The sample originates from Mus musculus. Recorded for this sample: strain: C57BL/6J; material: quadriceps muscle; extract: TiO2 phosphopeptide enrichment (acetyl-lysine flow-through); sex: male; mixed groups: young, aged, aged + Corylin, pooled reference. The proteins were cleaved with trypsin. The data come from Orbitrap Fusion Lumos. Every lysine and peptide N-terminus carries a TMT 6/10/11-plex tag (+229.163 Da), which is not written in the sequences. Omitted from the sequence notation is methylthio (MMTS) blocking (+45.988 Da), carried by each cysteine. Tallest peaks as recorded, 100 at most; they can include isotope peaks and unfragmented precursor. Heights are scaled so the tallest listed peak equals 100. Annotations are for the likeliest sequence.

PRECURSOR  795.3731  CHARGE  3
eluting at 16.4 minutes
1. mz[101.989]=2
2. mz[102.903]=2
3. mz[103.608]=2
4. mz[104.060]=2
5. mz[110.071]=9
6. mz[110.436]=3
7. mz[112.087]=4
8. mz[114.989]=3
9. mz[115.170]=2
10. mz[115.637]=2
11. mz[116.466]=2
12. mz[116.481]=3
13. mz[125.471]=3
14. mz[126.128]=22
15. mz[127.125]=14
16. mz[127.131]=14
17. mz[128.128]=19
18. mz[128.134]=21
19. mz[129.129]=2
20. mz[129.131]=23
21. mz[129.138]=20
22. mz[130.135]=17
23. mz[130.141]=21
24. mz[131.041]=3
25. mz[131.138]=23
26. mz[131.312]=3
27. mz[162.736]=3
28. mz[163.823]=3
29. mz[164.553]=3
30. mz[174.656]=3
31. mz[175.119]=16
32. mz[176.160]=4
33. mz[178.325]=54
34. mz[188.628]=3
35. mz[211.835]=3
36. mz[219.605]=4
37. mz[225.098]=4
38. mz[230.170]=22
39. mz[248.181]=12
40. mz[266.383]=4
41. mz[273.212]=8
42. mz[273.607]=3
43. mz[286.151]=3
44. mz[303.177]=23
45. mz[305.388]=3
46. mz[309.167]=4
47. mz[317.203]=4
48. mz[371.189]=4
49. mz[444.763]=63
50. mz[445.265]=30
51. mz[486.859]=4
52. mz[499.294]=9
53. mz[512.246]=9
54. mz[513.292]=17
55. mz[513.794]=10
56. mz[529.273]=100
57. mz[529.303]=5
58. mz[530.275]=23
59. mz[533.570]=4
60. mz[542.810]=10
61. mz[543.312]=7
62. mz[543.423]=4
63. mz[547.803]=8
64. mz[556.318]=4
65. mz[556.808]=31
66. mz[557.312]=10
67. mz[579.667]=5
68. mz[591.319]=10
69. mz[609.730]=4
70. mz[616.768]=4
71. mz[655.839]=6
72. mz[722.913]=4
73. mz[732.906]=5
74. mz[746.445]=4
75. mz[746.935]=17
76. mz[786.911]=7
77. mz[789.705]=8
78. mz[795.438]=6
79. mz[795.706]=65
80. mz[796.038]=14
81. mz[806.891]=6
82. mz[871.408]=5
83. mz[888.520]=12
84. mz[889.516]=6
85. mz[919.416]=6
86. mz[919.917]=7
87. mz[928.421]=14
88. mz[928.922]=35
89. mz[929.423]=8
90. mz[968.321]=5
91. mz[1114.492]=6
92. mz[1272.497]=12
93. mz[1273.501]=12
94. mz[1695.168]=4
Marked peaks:
y1 +R: 175.119
y2 +Q: 303.177
y4 +PE: 529.273
y11: 1272.497
b4: 888.520
b4(2+): 444.763
b5(2+) +H: 513.292
b6(2+) +S: 556.808
b8(2+) +SQ[Ammonia-loss]: 655.839
b13(2+): 928.421
y2-NH3: 286.151
y4-NH3: 512.246
b6-H2O(2+): 547.803
b7-H2O(2+): 591.319
b13-H2O(2+): 919.416
HS internal: 225.098
H immonium: 110.071
R-NH3 immonium: 112.087
intact tag: 230.170
reporter ion: 126.128
reporter ion: 127.125
reporter ion: 127.131
reporter ion: 128.128
reporter ion: 128.134
reporter ion: 129.129
reporter ion: 129.131
reporter ion: 129.138
reporter ion: 130.135
reporter ion: 130.141
reporter ion: 131.138
b4(2+)+i: 445.265
b5(2+)+i: 513.794
y4+i: 530.275
b6(2+)+i: 557.312
b4+i: 889.516
b13-H2O(2+)+i: 919.917
y11+i: 1273.501
Call: KEGDHSSQ[Ammonia-loss]EGDEDPEQR 40%; else other 60%
Neutral mass: 2383.097 Da